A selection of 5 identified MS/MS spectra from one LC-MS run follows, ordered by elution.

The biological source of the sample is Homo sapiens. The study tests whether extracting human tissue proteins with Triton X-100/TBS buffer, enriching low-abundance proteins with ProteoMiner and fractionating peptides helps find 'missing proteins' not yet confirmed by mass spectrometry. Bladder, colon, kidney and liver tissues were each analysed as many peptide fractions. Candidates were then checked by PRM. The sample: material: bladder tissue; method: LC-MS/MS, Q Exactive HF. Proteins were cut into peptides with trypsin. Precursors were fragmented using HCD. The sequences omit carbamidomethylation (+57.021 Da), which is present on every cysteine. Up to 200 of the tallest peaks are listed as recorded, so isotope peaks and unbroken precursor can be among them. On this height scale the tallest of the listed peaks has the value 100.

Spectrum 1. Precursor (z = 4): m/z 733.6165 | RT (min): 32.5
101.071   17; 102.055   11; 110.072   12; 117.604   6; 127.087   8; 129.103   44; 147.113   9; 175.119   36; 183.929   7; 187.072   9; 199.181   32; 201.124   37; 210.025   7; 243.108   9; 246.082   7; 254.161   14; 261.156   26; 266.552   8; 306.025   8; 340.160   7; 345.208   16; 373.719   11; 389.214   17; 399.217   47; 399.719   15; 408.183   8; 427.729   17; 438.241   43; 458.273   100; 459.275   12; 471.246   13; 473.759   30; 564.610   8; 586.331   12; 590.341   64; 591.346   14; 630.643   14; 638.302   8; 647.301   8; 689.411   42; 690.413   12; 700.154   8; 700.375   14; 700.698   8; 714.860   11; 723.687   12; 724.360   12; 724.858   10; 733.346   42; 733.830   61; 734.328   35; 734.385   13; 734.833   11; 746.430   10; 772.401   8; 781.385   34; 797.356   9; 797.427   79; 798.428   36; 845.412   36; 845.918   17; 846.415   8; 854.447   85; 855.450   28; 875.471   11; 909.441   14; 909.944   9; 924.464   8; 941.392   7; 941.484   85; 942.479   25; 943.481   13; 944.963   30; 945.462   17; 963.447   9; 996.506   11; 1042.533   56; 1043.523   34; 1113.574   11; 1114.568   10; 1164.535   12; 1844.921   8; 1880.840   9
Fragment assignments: y4 (458.273), y9 (941.484), y8 (854.447), y7 (797.427), b6 (590.341), y10 (1042.533), y7^2+ (399.217), b9^2+ (438.241), b7 (689.411), y7 13C (798.428), b16^2+ (845.412), y1 (175.119), b15^2+ (781.385), b10^2+ (473.759), b18^2+ (944.963), y8 13C (855.450), y9 13C (942.479), imm(Q) (101.071), y8^2+ (427.729), b16^2+ 13C (845.918), b18^2+ 13C (945.462), b7^2+ (345.208), y7^2+ 13C (399.719), b2 (254.161), b17^2+ (909.441), y6 (700.375), b6 13C (591.346), y9^2+ (471.246), y9 13C2 (943.481), y5 (586.331), y4 13C (459.275), b7 13C (690.413), b14^2+ (724.360), imm(E) (102.055), y11 (1113.574), b8^2+ (373.719), b9 (875.471), y11 13C (1114.568), b14^2+ 13C (724.858), b8 (746.430), b17^2+ 13C (909.944), int(GE) (187.072), int(NQ) (243.108), b16^2+ 13C2 (846.415), int(PNQ) (340.160)
Top hit: PRPAPAVGEAEDKENQQATSGPNQPSVR picked at isotope +1
Chance of being right: 90%
PTMs: none; Theoretical neutral mass: 2929.4278 Da; Matched intensity: 67%; Cleavages seen: 18 of 27

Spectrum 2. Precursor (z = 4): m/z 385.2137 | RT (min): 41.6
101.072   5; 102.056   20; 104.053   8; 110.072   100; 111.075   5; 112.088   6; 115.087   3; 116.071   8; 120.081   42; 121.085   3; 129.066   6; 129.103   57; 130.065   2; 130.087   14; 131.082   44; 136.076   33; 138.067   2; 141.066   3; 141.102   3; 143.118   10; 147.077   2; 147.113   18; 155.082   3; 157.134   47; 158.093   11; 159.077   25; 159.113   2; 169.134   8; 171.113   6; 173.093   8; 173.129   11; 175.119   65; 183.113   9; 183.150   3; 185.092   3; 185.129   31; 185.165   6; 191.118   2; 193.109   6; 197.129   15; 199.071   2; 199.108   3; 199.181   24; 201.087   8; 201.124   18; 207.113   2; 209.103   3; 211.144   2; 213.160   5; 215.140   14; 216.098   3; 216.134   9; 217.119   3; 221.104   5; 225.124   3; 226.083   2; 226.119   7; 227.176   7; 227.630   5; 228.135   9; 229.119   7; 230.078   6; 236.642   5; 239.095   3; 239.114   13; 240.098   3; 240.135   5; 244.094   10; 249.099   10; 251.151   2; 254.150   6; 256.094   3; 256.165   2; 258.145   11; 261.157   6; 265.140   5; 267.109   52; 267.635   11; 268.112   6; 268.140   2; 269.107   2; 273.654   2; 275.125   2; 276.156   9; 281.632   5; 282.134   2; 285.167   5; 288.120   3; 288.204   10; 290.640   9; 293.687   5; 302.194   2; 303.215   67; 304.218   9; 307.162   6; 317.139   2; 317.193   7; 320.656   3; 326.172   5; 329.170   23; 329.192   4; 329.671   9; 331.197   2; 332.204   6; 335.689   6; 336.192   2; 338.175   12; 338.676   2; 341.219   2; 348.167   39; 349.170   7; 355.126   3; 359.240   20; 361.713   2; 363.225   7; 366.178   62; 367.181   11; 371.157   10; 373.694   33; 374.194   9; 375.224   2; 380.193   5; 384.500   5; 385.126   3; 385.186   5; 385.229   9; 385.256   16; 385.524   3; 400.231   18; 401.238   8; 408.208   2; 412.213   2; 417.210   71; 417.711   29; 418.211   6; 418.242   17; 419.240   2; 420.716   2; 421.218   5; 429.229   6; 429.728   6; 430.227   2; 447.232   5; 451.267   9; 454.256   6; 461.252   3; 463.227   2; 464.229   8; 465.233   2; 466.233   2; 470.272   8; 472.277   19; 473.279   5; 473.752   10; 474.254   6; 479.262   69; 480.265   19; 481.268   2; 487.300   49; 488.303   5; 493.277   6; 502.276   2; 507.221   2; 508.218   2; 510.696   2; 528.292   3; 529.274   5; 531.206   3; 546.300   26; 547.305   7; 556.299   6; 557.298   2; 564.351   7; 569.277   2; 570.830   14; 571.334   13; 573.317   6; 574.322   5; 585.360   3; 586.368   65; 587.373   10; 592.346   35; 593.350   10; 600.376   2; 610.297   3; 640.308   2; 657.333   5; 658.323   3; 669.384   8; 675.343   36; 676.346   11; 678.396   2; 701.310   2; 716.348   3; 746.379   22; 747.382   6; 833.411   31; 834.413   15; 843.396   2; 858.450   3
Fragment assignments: imm(H) (110.072), y7^2+ (417.210), b4 (479.262), y2 (303.215), y1 (175.119), b3 (366.178), b2 (267.109), int(SA-CO) (131.082), b3-H2O (348.167), y5 (675.343), b5 (592.346), y6^2+ (373.694), y7 (833.411), y7^2+ 13C (417.711), y4 (546.300), int(SA) (159.077), int(LL-CO) (199.181), y5-H2O^2+ (329.170), y6 (746.379), imm(E) (102.056), b4 13C (480.265), int(IS) (201.124), y3-H2O (400.231), y3 (418.242), y7 13C (834.413), a2 (239.114), y5^2+ (338.175), b3 13C (367.181), int(IS-CO) (173.129), y1-NH3 (158.093), y5 13C (676.346), int(QD) (244.094), y8^2+ (473.752), b5 13C (593.350), b2-H2O (249.099), y5-H2O^2+ 13C (329.671), a4 (451.267), int(IS-H2O) (183.113), y6^2+ 13C (374.194), y2 13C (304.218), y3-H2O 13C (401.238), int(AE) (201.087), int(AE-CO) (173.093), a5 (564.351), int(EV) (229.119), b3-H2O 13C (349.170), int(LL) (227.176), y4 13C (547.305), b2 13C (268.112), y6 13C (747.382), imm(R-NH3) (112.088), int(VL-CO) (185.165), y8^2+ 13C (474.254), y7^2+ 13C2 (418.211), y4-NH3 (529.274), y4-NH3^2+ (265.140), imm(H) 13C (111.075), int(VL) (213.160), y5-H2O (657.333), b4^2+ (240.135), imm(Q) (101.072), int(SAE) (288.120), int(QD-CO) (216.098), y5-NH3 (658.323), y4-H2O (528.292), b4-H2O (461.252), int(SA-H2O) (141.066), y5^2+ 13C (338.676), y4^2+ (273.654), b4 13C2 (481.268), y7-H2O^2+ (408.208)
Top hit: HEVLLISAEQDKR
Chance of being right: 99%
PTMs: none; Theoretical neutral mass: 1536.8260 Da; Matched intensity: 57%; Cleavages seen: 11 of 12

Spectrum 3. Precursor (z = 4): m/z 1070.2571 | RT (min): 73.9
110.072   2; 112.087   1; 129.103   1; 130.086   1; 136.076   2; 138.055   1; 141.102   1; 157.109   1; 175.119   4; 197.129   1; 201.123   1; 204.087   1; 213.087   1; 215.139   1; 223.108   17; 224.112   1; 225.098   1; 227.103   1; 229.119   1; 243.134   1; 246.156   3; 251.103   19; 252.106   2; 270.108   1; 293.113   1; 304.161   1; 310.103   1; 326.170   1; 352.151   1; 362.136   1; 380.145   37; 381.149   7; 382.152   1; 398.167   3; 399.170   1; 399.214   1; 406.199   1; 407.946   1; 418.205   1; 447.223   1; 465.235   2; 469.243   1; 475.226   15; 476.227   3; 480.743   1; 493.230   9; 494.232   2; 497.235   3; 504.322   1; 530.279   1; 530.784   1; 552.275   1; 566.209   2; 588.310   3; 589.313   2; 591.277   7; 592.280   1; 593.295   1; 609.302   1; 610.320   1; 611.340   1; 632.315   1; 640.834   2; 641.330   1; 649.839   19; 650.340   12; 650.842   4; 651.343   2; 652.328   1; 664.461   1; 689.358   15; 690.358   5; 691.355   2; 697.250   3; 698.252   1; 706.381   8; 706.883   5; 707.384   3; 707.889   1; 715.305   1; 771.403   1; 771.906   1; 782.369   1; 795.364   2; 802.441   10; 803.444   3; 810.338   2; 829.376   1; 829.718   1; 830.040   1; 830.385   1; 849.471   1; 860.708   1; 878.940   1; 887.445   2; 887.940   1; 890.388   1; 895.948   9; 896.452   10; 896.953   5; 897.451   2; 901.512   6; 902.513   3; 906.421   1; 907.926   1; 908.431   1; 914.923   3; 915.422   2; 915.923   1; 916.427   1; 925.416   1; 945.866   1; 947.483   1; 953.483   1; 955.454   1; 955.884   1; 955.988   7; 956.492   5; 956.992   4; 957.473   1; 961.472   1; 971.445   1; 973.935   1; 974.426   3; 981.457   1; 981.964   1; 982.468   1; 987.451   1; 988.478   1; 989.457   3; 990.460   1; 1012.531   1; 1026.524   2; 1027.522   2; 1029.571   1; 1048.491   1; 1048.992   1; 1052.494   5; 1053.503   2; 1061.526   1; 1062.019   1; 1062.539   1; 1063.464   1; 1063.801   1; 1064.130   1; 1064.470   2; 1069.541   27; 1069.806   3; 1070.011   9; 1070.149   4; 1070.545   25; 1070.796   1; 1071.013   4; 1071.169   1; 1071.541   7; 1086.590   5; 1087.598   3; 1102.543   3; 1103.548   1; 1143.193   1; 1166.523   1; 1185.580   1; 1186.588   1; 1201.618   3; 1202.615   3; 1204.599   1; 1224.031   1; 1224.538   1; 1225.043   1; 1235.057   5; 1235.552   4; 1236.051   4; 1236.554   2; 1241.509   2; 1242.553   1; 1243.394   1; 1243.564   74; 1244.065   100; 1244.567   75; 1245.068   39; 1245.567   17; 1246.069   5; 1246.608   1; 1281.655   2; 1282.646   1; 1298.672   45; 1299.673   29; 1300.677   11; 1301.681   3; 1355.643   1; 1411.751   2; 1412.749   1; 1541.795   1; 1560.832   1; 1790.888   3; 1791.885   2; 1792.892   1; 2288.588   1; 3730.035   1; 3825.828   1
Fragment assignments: y12 (1298.672), int(SYE) (380.145), y12 13C (1299.673), y12^2+ (649.839), y6 (689.358), y4 (475.226), y12^2+ 13C (650.340), y12 13C2 (1300.677), y16^2+ 13C (896.452), y7 (802.441), int(SYEL) (493.230), y16^2+ (895.948), y13^2+ (706.381), int(SYE) 13C (381.149), y8 (901.512), y6 13C (690.358), y16^2+ 13C2 (896.953), y10 (1086.590), y13^2+ 13C (706.883), y12^2+ 13C2 (650.842), y1 (175.119), y7 13C (803.444), y11 (1201.618), y13^2+ 13C2 (707.384), int(PDGQV) (497.235), y4 13C (476.227), y10 13C (1087.598), y8 13C (902.513), y11 13C (1202.615), y5 (588.310), int(PDGQ) (398.167), y16 (1790.888), y12 13C3 (1301.681), y16^2+ 13C3 (897.451), y13 (1411.751), int(SYEL) 13C (494.232), y16 13C (1791.885), y12-NH3 (1281.655), imm(Y) (136.076), y12-H2O^2+ (640.834), y16-NH3^2+ (887.445), y12^2+ 13C3 (651.343), y5 13C (589.313), int(PDGQVI) (610.320), y16-NH3^2+ 13C (887.940), y9 (1029.571), y16 13C2 (1792.892), y2 (304.161), int(SYE-H2O) (362.136), int(SYE) 13C2 (382.152), y22^2+ (1204.599), y12-H2O^2+ 13C (641.330), y13 13C (1412.749), y13^2+ 13C3 (707.889), int(LPD) (326.170), y3 (418.205), int(PDG) (270.108), int(YEL) (406.199), y1-H2O (157.109), int(PDGQ) 13C (399.170), imm(R-NH3) (112.087)
Top hit: LCYVALDSEQEMAMAASSSSVEKSYELPDGQVITIGNER
Chance of being right: 90%
PTMs: only the fixed ones; Theoretical neutral mass: 4276.9814 Da; Matched intensity: 37%; Cleavages seen: 15 of 38

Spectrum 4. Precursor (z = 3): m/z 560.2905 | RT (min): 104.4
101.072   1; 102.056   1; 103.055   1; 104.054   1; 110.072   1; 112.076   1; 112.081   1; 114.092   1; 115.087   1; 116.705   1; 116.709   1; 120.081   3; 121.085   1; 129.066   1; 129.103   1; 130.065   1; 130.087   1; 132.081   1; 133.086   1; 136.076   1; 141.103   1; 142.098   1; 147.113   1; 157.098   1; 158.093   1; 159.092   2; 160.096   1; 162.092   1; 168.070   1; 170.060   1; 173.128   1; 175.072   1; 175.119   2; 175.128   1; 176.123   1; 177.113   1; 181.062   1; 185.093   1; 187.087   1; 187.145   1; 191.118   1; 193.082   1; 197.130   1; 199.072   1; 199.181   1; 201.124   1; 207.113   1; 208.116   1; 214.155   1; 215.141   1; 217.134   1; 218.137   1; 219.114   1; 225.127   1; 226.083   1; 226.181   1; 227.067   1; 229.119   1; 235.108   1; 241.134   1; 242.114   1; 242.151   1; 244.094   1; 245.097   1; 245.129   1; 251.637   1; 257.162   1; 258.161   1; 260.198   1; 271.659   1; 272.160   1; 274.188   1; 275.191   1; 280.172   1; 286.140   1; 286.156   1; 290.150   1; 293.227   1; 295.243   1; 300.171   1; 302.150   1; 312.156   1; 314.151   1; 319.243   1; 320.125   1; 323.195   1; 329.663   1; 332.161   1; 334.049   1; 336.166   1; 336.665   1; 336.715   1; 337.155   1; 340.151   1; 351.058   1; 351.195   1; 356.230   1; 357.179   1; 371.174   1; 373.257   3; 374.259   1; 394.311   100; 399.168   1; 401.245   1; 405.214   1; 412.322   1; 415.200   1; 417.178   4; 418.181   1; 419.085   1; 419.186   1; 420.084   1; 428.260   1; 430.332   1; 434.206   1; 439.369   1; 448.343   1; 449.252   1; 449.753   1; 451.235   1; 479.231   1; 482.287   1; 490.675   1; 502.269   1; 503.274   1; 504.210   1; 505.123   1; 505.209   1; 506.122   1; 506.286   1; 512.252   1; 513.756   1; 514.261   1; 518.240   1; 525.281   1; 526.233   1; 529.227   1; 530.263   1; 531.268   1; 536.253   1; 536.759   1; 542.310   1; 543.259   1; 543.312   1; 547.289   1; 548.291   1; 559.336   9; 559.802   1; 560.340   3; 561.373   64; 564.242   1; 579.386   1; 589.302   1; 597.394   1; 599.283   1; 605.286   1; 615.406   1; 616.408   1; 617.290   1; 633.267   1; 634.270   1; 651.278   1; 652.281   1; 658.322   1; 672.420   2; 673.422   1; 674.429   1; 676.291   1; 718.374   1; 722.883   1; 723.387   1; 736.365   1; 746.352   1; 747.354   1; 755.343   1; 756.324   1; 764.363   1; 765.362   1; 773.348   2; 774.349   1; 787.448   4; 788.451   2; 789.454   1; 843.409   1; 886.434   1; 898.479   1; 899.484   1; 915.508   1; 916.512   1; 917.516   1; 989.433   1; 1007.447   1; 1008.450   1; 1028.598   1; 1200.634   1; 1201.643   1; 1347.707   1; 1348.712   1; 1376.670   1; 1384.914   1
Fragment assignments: y6 (787.448), y3 (373.257), imm(F) (120.081), imm(W) (159.092), y5 (672.420), y1 (175.119), y6 13C (788.451), a2 (207.113), b6 (651.278), y2 (274.188), y7 (915.508), b2 (235.108), y4-NH3^2+ (271.659), y5 13C (673.422), imm(Q) (101.072), y3 13C (374.259), y7 13C (916.512), b7 (764.363), y2-NH3 (257.162), y4^2+ (280.172), y7-H2O^2+ (449.252), y10 (1200.634), y7-NH3 (898.479), b6-H2O (633.267), b9 (1007.447), y4-NH3^2+ 13C (272.160), b3-H2O (314.151), b6 13C (652.281), y6 13C2 (789.454), y7-NH3 13C (899.484), y4-NH3 (542.310), b3 (332.161), y10 13C (1201.643), b7-H2O (746.352), a4 (451.235), y11 (1347.707), b4 (479.231), imm(F) 13C (121.085), imm(W) 13C (160.096), y1-NH3 (158.093), y12^2+ (722.883), y3-NH3 (356.230), a2 13C (208.116), b5 (536.253), b7 13C (765.362), y12^2+ 13C (723.387), b6-H2O 13C (634.270), y5 13C2 (674.429), y7 13C2 (917.516), b9-H2O (989.433), y7-H2O^2+ 13C (449.753), b9 13C (1008.450), a7 (736.365), b7-H2O 13C (747.354), y2 13C (275.191), y5^2+ (336.715), y1 13C (176.123), y8 (1028.598), b5-H2O (518.240), y4-NH3 13C (543.312), y11 13C (1348.712), y8-NH3^2+ (506.286)
Top hit: FSPFGDIQDIWVVR
Chance of being right: 90%
PTMs: none; Theoretical neutral mass: 1677.8515 Da; Matched intensity: 14%; Cleavages seen: 12 of 13

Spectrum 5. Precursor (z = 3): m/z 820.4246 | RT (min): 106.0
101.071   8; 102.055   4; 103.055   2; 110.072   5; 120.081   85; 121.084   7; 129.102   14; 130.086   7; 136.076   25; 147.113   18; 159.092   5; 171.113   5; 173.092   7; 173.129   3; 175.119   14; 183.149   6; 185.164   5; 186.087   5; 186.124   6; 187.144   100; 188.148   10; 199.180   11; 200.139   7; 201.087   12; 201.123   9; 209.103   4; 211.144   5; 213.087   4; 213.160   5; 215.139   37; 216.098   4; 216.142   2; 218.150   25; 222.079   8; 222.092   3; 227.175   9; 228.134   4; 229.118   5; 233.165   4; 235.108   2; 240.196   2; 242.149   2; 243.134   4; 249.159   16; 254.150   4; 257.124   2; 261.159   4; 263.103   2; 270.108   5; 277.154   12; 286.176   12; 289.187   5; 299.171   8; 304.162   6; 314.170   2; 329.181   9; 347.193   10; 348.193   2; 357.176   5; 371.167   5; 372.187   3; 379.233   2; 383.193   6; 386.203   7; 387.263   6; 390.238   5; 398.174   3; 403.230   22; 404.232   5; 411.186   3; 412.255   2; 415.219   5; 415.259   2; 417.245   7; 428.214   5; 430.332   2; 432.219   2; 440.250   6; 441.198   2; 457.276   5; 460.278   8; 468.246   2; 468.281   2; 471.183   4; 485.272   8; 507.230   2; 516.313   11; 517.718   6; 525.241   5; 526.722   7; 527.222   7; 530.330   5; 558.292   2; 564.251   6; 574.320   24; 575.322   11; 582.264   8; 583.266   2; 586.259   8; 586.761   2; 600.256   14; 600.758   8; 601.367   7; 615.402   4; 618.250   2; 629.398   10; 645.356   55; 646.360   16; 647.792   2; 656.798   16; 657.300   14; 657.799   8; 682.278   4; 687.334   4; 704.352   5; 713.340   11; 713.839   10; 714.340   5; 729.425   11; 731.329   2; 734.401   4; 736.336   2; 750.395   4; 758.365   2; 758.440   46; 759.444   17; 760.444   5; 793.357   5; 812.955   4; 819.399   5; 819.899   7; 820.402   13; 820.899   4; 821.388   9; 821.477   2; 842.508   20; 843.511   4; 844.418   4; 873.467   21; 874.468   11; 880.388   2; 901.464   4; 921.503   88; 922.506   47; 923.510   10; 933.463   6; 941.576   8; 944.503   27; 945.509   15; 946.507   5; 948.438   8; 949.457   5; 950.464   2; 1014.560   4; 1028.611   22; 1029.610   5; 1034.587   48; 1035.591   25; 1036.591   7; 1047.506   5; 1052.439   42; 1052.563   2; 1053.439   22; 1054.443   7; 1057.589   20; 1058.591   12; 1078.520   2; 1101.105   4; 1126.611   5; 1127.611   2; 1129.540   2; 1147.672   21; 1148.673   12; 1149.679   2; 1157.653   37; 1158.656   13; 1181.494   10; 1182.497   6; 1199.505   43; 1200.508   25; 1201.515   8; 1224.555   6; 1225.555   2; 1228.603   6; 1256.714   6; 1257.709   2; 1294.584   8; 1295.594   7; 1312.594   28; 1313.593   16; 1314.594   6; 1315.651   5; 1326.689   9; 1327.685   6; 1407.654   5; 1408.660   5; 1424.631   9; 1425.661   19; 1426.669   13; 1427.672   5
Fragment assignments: y8 (921.503), imm(F) (120.081), y6 (645.356), y9 (1034.587), y8 13C (922.506), y7 (758.440), b16 (1199.505), b15 (1052.439), int(LE-CO) (215.139), b17 (1312.594), b16 13C (1200.508), y9 13C (1035.591), y2 (218.150), imm(Y) (136.076), y5 (574.320), b15 13C (1053.439), y10 (1147.672), y1 (147.113), y7 13C (759.444), b17 13C (1313.593), int(IY-CO) (249.159), y6 13C (646.360), y1-H2O (129.102), int(IY) (277.154), int(EA) (201.087), y10 13C (1148.673), y5 13C (575.322), int(LL-CO) (199.180), b16-H2O (1181.494), y8 13C2 (923.510), y3 (347.193), int(LL) (227.175), y2-NH3 (201.123), y3-H2O (329.181), b9 (582.264), int(LAN) (299.171), b16 13C2 (1201.515), y4 (460.278), b17-H2O (1294.584), imm(F) 13C (121.084), b17-H2O 13C (1295.594), b15 13C2 (1054.443), y1-NH3 (130.086), y9 13C2 (1036.591), int(EA-CO) (173.092), y2-H2O (200.139), b16-H2O 13C (1182.497), b17 13C2 (1314.594), b9-H2O (564.251), int(NLE) (357.176), b18-H2O (1407.654), b12 (793.357), b18-H2O 13C (1408.660), b6 (371.167), int(AN) (186.087), b8 (525.241), y7 13C2 (760.444), int(ANLE) (428.214), int(LIY) (390.238), imm(E) (102.055), int(LE) (243.134), int(FL-CO) (233.165), int(NL) (228.134), int(FL) (261.159), int(PGGSGD) (471.183), int(YLA) (348.193), b9 13C (583.266), int(LANL) (412.255), int(LEA) (314.170), b8-H2O (507.230), b11 (736.336), y10 13C2 (1149.679), b13 (880.388), int(LE-CO) 13C (216.142), int(DF-CO) (235.108), int(DF) (263.103), b4 (257.124)
Top hit: AAGGGGPGGPGGSGDFLLIYLANLEAK
Chance of being right: 99%
PTMs: none; Theoretical neutral mass: 2458.2492 Da; Matched intensity: 54%; Cleavages seen: 19 of 26